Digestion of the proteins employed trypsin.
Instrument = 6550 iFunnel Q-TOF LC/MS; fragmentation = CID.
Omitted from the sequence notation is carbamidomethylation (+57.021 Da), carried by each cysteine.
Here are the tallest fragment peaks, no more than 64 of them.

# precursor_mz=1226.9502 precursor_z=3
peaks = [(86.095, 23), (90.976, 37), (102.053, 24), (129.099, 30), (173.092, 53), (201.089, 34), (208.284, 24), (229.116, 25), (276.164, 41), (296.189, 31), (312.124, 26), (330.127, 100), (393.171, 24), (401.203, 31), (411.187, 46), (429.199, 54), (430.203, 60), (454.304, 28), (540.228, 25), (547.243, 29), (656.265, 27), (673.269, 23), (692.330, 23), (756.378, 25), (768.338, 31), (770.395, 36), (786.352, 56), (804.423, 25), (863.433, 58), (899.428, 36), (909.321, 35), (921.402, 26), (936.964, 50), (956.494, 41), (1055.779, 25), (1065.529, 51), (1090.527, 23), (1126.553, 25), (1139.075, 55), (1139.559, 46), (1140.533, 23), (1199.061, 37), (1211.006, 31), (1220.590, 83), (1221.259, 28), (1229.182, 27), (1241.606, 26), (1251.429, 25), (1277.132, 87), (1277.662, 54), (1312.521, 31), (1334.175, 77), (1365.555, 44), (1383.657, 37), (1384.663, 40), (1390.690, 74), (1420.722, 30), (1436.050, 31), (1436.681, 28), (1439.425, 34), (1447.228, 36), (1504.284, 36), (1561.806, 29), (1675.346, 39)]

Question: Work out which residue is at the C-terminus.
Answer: Arginine, symbol R.

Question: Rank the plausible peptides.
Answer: EAEVEDLLNLLYFGSLFDVKPQSDFTSTMLTR (confidence 99%)

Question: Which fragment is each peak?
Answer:
86.095: immonium L/I
173.092: a2
201.089: b2
229.116: int. EV
276.164: y2
312.124: b3-H2O
330.127: b3
401.203: a4
411.187: b4-H2O
429.199: b4
454.304: int. LLNL
540.228: b5-H2O
673.269: b6
692.330: y12++
756.378: y13++
768.338: b7-H2O
786.352: b7
863.433: y15++
899.428: b8
936.964: y16++
956.494: y8
1065.529: y19++
1126.553: b10
1139.075: y20++
1140.533: y10-H2O
1220.590: y21++
1221.259: precursor-NH3+++
1277.132: y22++
1383.657: y12
1384.663: y12 13C
1390.690: y24++
1447.228: y25++
1675.346: y29++

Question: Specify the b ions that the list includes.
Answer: b2, b3, b4, b6, b7, b8 and b10.

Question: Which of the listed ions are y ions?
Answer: y2, y8, y12, y13, y15, y16, y19, y20, y21, y22, y24, y25 and y29.

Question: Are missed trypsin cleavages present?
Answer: There are none.